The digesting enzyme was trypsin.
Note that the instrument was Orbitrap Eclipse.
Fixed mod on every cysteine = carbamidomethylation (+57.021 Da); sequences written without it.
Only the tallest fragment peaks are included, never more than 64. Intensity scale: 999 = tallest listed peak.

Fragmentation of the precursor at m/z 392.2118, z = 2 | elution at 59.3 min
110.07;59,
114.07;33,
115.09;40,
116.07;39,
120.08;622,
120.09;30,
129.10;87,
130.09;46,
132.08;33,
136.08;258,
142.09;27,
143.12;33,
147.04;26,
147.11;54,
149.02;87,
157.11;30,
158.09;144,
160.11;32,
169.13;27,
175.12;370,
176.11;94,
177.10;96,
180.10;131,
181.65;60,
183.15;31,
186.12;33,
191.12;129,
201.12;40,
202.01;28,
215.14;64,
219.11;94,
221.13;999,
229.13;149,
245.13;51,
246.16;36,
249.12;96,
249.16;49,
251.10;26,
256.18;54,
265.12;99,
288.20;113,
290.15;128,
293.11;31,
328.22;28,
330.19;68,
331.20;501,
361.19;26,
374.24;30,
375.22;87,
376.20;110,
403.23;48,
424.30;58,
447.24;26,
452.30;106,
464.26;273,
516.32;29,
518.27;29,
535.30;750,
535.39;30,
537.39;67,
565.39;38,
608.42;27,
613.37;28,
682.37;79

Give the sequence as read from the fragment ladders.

Given a precursor m/z of 392.2118 and a charge of 2+, the neutral mass equals 782.409 Da.

With water plus a proton (19.018) as the starting point, the y ladder from the C-terminus reads:
y1 175.12: +156.10 = R
y2 246.16: +71.04 = A
y4 464.26: +218.10 = a gap (could be A + F, in either order)
y5 535.30: +71.04 = A
y6 682.37: +147.07 = F
Final y -> MH+: 101.05 = T

Sequence with mass gaps: TFA<218.10>AR.

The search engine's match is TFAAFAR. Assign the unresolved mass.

AF weighs 218.106, for the gap of 218.10.
Its calculated mass is 782.408 Da, and the precursor gives 782.409.

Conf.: 99%
Labelled peaks: 175.12 [y1], 246.16 [y2], 464.26 [y4], 535.30 [y5], 682.37 [y6], 249.12 [b2], 157.11 [y1-H2O], 158.09 [y1-NH3], 229.13 [y2-NH3], 376.20 [y3-NH3], 447.24 [y4-NH3], 518.27 [y5-NH3], 221.13 [a2], 191.12 [int FA-CO], 219.11 [int FA], 290.15 [int FAA], 361.19 [int AAFA], 120.08 [Imm-F]